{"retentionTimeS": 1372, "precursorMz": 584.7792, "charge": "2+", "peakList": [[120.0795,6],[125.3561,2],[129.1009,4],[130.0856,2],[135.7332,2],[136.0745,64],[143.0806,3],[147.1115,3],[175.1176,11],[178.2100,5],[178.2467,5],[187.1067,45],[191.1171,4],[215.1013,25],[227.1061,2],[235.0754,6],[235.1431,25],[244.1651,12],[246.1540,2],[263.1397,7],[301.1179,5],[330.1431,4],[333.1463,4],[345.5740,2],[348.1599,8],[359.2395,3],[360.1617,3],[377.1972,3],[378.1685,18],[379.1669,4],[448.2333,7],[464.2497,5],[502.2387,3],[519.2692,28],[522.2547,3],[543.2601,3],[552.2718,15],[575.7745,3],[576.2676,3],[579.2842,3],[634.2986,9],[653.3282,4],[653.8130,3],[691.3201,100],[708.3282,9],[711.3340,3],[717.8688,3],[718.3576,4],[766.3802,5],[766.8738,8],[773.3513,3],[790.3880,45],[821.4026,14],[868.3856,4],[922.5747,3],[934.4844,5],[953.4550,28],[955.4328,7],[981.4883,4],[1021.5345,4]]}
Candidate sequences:
  M[Oxidation]SIIEDGYPK (0.90)
Modifications: oxidation on M1; Chemical formula: C51H81N11O18S; Mass error: -3.7 ppm; Share of listed intensity explained: 24%; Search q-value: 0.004; Protein: Uncharacterized protein (I4F81_011762, A0ACC3CG76); Residues: 457-466; Precursor neutral mass: 1167.544 Da; Stretches of unproven order: G7-Y8
Marked peaks:
147.11 y1
244.17 y2
464.25 y4
579.28 y5
708.33 y6
821.40 y7
934.48 y8
1021.53 y9
235.08 b2
348.16 b3
129.10 y1-H2O
130.09 y1-NH3
330.14 b3-H2O
575.77 parent-H2O++
576.27 parent-NH3++
136.07 immonium Y
Probable second peptide in the scan: DVYVGDAAMAR (2+, m/z 584.28): y1 175.12, b2 215.10, y2 246.15, y3 377.20, b3 378.17, y4 448.23, y5 519.27, y6 634.30, y7 691.32, y8 790.39, y9 953.46

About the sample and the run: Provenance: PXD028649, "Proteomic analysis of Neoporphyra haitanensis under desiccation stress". Sample from Pyropia haitanensis. Conditions of this sample: material: thalli; treatment: desiccation to 5% relative water content. The proteins underwent trypsin digestion. Instrument used: Orbitrap Fusion Lumos. Fragmentation used: HCD.